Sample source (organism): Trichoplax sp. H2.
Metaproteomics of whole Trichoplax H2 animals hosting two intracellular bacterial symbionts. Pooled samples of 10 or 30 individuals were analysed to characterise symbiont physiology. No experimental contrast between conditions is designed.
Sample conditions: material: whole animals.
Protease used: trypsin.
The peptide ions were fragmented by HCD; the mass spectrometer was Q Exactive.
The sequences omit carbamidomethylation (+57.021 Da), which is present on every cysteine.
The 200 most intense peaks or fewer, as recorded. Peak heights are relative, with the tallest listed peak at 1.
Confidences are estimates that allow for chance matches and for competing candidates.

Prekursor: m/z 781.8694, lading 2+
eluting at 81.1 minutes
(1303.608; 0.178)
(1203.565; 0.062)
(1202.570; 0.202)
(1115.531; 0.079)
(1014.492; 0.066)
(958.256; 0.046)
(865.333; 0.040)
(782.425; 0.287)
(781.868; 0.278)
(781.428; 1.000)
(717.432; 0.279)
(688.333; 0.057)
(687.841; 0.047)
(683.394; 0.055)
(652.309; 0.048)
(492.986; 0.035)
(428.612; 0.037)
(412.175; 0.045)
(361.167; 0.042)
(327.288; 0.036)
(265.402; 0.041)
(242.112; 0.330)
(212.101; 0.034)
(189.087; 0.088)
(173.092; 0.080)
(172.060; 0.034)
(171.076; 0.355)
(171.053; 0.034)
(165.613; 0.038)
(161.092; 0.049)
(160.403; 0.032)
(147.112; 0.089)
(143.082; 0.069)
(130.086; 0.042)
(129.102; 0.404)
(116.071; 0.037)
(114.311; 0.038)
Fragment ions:
147.112,y1
683.394,y5
1014.492,y8
1115.531,y9
1202.570,y10
1303.608,y11
652.309,y11^2
687.841,y12^2
189.087,b2
361.167,b4
129.102,y1-H2O
130.086,y1-NH3
171.076,b2-H2O
242.112,b3-H2O
161.092,a2
781.868,parent^2
173.092,int. TA
1203.565,y10+i
Possible peptides:
1) STATSTSEDNFFKK 99%
Mods: none
Formula: C67H103N17O26
Precursor error: -1.1 ppm
Intensity explained: 53%
Bond coverage: 7 of 13
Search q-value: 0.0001
Neutral mass: 1561.724 Da